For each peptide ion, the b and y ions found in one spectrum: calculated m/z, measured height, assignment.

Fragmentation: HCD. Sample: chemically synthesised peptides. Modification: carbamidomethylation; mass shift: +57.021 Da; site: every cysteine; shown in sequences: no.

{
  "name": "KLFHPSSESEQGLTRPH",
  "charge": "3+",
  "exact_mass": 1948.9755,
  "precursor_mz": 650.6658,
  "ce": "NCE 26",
  "data": [[156.077,14,"y1"],[242.186,4,"b2"],[253.130,26,"y2"],[255.643,2,"y4^2"],[312.185,5,"y5^2"],[312.187,5,"b5^2"],[340.696,8,"y6^2"],[355.703,2,"b6^2"],[389.255,6,"b3"],[399.219,1,"b7^2"],[404.725,17,"y7^2"],[409.231,9,"y3"],[463.740,9,"b8^2"],[469.246,5,"y8^2"],[507.256,16,"b9^2"],[510.278,49,"y4"],[512.762,10,"y9^2"],[526.314,52,"b4"],[571.777,28,"b10^2"],[620.799,5,"y11^2"],[623.362,23,"y5"],[623.366,23,"b5"],[635.807,49,"b11^2"],[664.315,33,"y12^2"],[664.318,33,"b12^2"],[680.384,100,"y6"],[710.398,3,"b6"],[712.842,65,"y13^2"],[720.859,13,"b13^2"],[771.383,3,"b14^2"],[781.371,13,"y14^2"],[797.430,2,"b7"],[808.442,31,"y7"],[849.434,22,"b15^2"],[854.906,15,"y15^2"],[897.960,4,"b16^2"],[911.448,11,"y16^2"],[926.473,11,"b8"],[937.485,4,"y8"],[1013.505,8,"b9"],[1024.517,4,"y9"],[1142.548,20,"b10"],[1153.560,1,"y10"],[1240.592,1,"y11"],[1270.606,2,"b11"],[1327.624,3,"y12"],[1327.628,3,"b12"],[1424.676,3,"y13"]]
}

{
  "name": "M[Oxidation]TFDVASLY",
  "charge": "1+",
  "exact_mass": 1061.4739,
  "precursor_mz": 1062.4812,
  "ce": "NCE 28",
  "data": [[182.081,1,"y1"],[249.090,34,"b2"],[295.165,2,"y2"],[382.197,2,"y3"],[396.159,21,"b3"],[453.234,2,"y4"],[511.186,100,"b4"],[552.303,2,"y5"],[610.254,56,"b5"],[667.330,2,"y6"],[681.291,27,"b6"],[768.323,14,"b7"],[814.398,1,"y7"],[881.407,9,"b8"]]
}

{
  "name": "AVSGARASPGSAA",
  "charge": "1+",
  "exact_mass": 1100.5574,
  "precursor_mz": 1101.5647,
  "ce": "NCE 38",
  "data": [[171.113,12,"b2"],[248.124,5,"y3"],[258.145,6,"b3"],[315.166,11,"b4"],[386.203,18,"b5"],[402.198,100,"y5"],[489.230,23,"y6"],[542.305,63,"b6"],[613.342,12,"b7"],[700.374,13,"b8"],[716.369,6,"y8"],[844.427,9,"y10"],[854.448,6,"b10"],[941.480,8,"b11"],[1012.517,9,"b12"],[1030.528,83,"y12"]]
}

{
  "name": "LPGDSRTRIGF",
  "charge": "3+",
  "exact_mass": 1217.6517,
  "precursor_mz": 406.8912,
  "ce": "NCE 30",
  "data": [[166.086,5,"y1"],[211.144,1,"b2"],[223.108,1,"y2"],[336.192,1,"y3"],[375.224,1,"y6^2"],[383.193,1,"b4"],[418.741,47,"y7^2"],[476.254,3,"y8^2"],[492.293,1,"y4"],[504.765,31,"y9^2"],[553.291,100,"y10^2"],[593.341,2,"y5"]]
}

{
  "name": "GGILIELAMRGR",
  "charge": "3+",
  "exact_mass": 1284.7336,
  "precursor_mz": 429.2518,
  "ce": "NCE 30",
  "data": [[115.050,1,"b2"],[175.119,6,"y1"],[228.134,13,"b3"],[295.663,2,"y5^2"],[341.218,1,"b4"],[352.205,13,"y6^2"],[416.727,30,"y7^2"],[473.269,78,"y8^2"],[529.811,100,"y9^2"],[586.353,7,"y10^2"],[590.319,1,"y5"],[703.403,2,"y6"],[832.446,3,"y7"]]
}

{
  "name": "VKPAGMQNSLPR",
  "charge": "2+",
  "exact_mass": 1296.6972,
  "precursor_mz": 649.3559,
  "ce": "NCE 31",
  "data": [[175.119,5,"y1"],[228.171,8,"b2"],[272.172,8,"y2"],[385.256,2,"y3"],[472.288,3,"y4"],[487.248,2,"y9^2"],[535.774,100,"y10^2"],[586.331,4,"y5"],[599.822,13,"y11^2"],[714.389,7,"y6"],[845.430,3,"y7"],[902.451,24,"y8"],[973.488,20,"y9"],[1026.540,1,"b10"],[1070.541,83,"y10"]]
}

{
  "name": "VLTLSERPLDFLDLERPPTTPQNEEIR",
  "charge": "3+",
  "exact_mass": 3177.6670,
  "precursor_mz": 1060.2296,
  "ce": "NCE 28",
  "data": [[175.119,16,"y1"],[213.160,6,"b2"],[288.203,23,"y2"],[417.246,8,"y3"],[641.325,11,"y11^2"],[719.376,20,"y12^2"],[799.467,9,"b7"],[840.439,100,"y14^2"],[949.523,45,"b16^2"],[1028.029,81,"y17^2"],[1124.631,46,"b10"],[1147.623,8,"b20^2"],[1190.611,23,"y20^2"],[1281.643,26,"y11"],[1499.810,25,"b13"]]
}